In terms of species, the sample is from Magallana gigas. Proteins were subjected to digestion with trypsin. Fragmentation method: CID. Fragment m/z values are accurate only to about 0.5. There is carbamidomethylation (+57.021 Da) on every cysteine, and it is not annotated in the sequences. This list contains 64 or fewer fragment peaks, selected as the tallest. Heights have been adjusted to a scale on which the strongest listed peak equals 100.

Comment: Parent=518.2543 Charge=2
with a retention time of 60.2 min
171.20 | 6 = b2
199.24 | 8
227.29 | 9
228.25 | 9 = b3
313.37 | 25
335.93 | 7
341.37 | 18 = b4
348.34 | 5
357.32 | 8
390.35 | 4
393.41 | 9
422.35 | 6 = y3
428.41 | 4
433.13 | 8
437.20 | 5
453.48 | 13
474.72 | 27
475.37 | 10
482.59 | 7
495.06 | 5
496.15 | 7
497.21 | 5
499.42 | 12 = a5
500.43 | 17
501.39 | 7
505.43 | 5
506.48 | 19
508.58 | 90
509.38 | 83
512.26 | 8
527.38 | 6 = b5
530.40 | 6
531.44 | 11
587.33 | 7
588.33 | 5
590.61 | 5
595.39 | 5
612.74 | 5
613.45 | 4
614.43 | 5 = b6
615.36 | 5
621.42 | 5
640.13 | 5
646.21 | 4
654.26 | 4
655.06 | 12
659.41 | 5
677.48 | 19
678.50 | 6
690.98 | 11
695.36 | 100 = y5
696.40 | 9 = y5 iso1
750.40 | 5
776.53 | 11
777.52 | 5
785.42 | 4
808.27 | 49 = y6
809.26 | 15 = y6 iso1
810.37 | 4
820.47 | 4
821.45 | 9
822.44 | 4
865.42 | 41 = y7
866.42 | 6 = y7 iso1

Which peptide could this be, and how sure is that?
AVGIWSCSR, 99%

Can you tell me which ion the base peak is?
At m/z 695.36: y5, corresponding to the last 5 residues (WSCSR), charge 1+.

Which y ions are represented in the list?
y3, y5, y6 and y7.